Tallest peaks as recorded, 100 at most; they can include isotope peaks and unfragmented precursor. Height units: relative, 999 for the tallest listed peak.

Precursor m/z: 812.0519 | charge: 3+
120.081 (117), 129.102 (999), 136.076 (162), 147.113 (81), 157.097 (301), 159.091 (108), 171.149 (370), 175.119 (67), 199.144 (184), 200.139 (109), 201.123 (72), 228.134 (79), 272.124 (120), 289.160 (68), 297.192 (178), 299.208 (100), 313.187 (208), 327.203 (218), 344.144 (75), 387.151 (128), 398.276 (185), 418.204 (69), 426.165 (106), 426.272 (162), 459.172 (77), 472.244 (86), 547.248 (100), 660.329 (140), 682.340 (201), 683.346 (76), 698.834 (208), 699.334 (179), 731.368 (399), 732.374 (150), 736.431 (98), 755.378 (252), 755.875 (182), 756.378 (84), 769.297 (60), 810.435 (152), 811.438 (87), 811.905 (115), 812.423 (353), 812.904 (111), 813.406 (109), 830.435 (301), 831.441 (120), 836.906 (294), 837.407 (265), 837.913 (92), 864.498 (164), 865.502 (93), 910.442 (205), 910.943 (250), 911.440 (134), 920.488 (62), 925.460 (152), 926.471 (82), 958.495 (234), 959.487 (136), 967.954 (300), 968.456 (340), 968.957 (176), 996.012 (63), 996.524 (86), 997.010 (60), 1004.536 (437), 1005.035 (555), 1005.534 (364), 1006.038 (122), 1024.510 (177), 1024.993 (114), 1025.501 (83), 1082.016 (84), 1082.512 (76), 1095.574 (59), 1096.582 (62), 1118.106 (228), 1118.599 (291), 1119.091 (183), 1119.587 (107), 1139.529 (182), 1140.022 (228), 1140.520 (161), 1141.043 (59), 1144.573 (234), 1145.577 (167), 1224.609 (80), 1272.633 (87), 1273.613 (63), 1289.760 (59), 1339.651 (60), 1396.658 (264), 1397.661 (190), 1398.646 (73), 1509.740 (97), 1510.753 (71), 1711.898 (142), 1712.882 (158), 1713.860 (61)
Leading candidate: GVDDLDFYIGDEAVDKPSYSTK - confident
Chemical formula: C108H160N24O40; Calculated mass: 2433.1224 Da; Error: +4.7 ppm; Cleavages seen: 14 of 21; Precursor neutral mass: 2433.134 Da; Order not shown by the fragments: G1-V2, G10-D11, A13-V14, P17-T21
Matched peaks:
| m/z | ion |
|---|---|
| 120.081 | Imm-F |
| 129.102 | a2 |
| 136.076 | Imm-Y |
| 147.113 | y1 |
| 157.097 | b2 |
| 272.124 | b3 |
| 344.144 | internal-DDL |
| 387.151 | b4 |
| 426.165 | internal-DFY |
| 459.172 | internal-DDLD |
| 682.340 | y6 |
| 683.346 | y6 M+1 |
| 698.834 | y13(2+) |
| 699.334 | y13(2+) M+1 |
| 755.378 | y14(2+) |
| 755.875 | y14(2+) M+1 |
| 756.378 | y14(2+) M+2 |
| 810.435 | y7 |
| 811.438 | y7 M+1 |
| 836.906 | y15(2+) |
| 837.407 | y15(2+) M+1 |
| 837.913 | y15(2+) M+2 |
| 910.442 | y16(2+) |
| 910.943 | y16(2+) M+1 |
| 911.440 | y16(2+) M+2 |
| 925.460 | y8 |
| 926.471 | y8 M+1 |
| 967.954 | y17(2+) |
| 968.456 | y17(2+) M+1 |
| 968.957 | y17(2+) M+2 |
| 1082.016 | y19(2+) |
| 1082.512 | y19(2+) M+1 |
| 1095.574 | y10 |
| 1096.582 | y10 M+1 |
| 1139.529 | y20(2+) |
| 1140.022 | y20(2+) M+1 |
| 1140.520 | y20(2+) M+2 |
| 1224.609 | y11 |
| 1396.658 | y13 |
| 1397.661 | y13 M+1 |
| 1509.740 | y14 |
| 1510.753 | y14 M+1 |
Further peaks fit a co-eluting peptide: VVGGIPAKPTQIQWQVALEENR, charge 3, m/z 811.78; its peaks: y1 175.119, b2 199.144, y2 289.160, b4 313.187, y3 418.204, b5 426.272, y4 547.248, y5 660.329, y6 731.368, y7 830.435, y8 958.495, y9 1144.573, y10 1272.633, b13 1289.760

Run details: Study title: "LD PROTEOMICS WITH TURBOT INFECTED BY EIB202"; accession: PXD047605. The analysed material came from Scophthalmus maximus. Sample conditions: material: liver lipid droplets; time: 48 hours post-injection; treatment: PBS injection (control). enzyme=trypsin. These are HCD spectra acquired on Q Exactive HF.